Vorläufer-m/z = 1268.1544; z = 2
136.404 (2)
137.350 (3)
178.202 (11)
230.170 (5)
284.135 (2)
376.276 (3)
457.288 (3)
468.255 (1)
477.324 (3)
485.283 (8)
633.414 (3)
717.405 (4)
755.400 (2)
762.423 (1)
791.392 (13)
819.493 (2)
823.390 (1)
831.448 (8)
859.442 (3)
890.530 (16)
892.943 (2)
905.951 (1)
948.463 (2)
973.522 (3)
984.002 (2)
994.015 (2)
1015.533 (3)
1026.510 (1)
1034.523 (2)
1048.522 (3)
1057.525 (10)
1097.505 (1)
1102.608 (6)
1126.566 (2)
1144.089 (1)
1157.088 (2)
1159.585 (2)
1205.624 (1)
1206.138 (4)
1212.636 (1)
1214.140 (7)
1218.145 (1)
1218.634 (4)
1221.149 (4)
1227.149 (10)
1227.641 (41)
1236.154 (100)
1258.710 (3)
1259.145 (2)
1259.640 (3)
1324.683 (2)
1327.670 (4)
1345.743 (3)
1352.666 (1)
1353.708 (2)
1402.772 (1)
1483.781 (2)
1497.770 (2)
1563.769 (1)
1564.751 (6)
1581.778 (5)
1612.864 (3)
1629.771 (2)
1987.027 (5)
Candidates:
1) IASGRPYNPSM[Oxidation]SRPDAWGVTK[TMT6plex] (very high, 98%)
PTMs: oxidation on M11 and a TMT 6/10/11-plex tag on K21
Molecular formula: C108[13C]4H176N31[15N]O33S
Mass error: +1.6 ppm
Matched intensity: 53%
Bond coverage: 10 of 20
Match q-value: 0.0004
Precursor neutral mass: 2534.294 Da
Peak annotations:
ion	m/z
intact tag	230.170
y1	376.276
a5	457.288
b5-NH3	468.255
y2	477.324
b5	485.283
y4	633.414
y5	819.493
b15 2+	823.390
a8	831.448
b8	859.442
y6	890.530
b10-NH3	1026.510
y8	1102.608
b11-CH4SO	1126.566
precursor-CH4SO 2+	1236.154
y9	1258.710
precursor-H2O 2+	1259.145
precursor-NH3 2+	1259.640
y10	1345.743
b15-CH4SO	1581.778
y13-CH4SO	1612.864
y16-CH4SO	1987.027

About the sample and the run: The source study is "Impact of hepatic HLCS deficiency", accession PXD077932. Sample source (organism): Mus musculus. Experimental condition: run type: fraction series; material: liver; genotype: Hlcs floxed; time: 24 h fasted; tmt mix: eGFP-injected control and iCre-injected Hlcs liver knockout; fraction: 1. The protease used was trypsin. The instrument was Orbitrap Fusion Lumos, and the fragmentation method was HCD.